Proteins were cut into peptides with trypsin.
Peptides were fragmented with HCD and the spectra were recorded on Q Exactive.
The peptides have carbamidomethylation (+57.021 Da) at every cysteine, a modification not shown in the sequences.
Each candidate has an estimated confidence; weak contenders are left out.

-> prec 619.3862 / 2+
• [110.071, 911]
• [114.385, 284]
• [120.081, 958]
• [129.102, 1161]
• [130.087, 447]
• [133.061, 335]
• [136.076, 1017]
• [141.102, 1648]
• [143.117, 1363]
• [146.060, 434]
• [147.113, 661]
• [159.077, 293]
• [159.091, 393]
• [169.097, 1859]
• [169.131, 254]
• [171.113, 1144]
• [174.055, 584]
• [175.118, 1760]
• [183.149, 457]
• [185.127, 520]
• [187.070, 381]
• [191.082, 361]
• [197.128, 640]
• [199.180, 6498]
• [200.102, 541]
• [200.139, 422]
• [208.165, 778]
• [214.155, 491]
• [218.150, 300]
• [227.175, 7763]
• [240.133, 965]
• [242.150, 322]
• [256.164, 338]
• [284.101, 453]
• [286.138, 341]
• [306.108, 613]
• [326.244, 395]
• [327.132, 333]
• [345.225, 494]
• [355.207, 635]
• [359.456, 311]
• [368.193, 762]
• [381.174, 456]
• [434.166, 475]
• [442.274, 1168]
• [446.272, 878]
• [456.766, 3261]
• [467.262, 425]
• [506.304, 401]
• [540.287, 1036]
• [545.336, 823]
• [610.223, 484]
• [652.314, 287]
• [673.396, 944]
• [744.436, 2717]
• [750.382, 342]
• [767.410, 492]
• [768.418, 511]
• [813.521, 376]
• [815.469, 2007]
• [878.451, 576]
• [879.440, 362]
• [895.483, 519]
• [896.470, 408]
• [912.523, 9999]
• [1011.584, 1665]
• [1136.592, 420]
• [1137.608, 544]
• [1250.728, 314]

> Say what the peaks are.
175.118	y1 +R
345.225	y3 +AV
446.272	y4 +T
545.336	y5 +V
673.396	y6 +Q
744.436	y7 +A
815.469	y8 +A
912.523	y9 +P
456.766	y9 2+
1011.584	y10 +V
506.304	y10 2+
227.175	b2 +II
326.244	b3 +V
895.483	y9-NH3
199.180	a2
141.102	internal PA-CO
143.117	internal AV-CO
169.097	internal PA
169.131	internal VP-CO
171.113	internal AV
197.128	internal VP
200.102	internal AQ
240.133	internal PAA
368.193	internal PAAQ
467.262	internal PAAQV

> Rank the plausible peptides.
IIVPAAQVTAVR (prob. 0.99)

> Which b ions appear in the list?
b2 and b3.

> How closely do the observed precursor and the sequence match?
Compared with the calculated m/z (619.3850), the error amounts to +2.0 ppm.

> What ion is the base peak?
The signal at m/z 912.523 is annotated y9: the last 9 residues (PAAQVTAVR), charge 1+.